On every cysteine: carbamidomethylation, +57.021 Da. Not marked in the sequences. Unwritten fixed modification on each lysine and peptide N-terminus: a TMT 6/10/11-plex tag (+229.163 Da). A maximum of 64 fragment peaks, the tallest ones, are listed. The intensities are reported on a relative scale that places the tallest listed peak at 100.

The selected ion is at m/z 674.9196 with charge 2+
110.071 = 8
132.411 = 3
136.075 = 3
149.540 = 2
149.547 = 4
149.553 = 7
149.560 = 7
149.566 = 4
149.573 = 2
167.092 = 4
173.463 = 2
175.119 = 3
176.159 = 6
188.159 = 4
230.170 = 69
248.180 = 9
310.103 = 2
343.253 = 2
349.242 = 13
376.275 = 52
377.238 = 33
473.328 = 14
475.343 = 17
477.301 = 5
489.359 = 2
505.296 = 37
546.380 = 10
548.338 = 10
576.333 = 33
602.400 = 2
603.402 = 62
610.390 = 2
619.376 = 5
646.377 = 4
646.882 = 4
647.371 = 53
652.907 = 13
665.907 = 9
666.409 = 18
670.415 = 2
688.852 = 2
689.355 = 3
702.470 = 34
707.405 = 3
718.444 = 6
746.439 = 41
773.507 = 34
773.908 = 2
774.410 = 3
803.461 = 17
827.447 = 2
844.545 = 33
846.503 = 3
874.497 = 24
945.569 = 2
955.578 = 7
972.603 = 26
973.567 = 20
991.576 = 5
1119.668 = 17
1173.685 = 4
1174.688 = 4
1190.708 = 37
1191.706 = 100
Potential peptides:
#1 FQAAVGAVK, 0.99
Chemical formula: C57[13C]8H107N13[15N]2O15
Matched intensity: 68%
Bonds covered: 8 of 8
Protein match: GST N-terminal domain-containing protein (CTHT_0051910, G0SDI5)
Residues: 280-288
Taxon: Chaetomium thermophilum
Measured neutral mass: 1347.825 Da
Annotated peaks:
230.170 intact tag
603.402 y4+
647.371 b4+
376.275 y1+
746.439 b5+
505.296 b2+
702.470 y5+
773.507 y6+
576.333 b3+
844.545 y7+
377.238 b1+
972.603 y8+
874.497 b7+
973.567 b8+
666.409 precursor-NH3++
475.343 y2+
803.461 b6+
349.242 a1+
546.380 y3+
548.338 a3+
955.578 y8-NH3+
718.444 a5+
619.376 a4+
477.301 a2+
846.503 a7+
945.569 a8+

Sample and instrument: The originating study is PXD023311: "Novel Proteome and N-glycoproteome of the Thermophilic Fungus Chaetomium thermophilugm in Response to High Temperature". Biological source: Thermochaetoides thermophila. Recorded for this sample: strain: CGMCC 3.17990; material: mycelium; medium: CCM medium; time: 3 days growth; temperature: 30, 50 and 55 °C mixed in one TMT set; fraction: 6. Digest: trypsin. Data were collected with HCD fragmentation on Q Exactive Plus.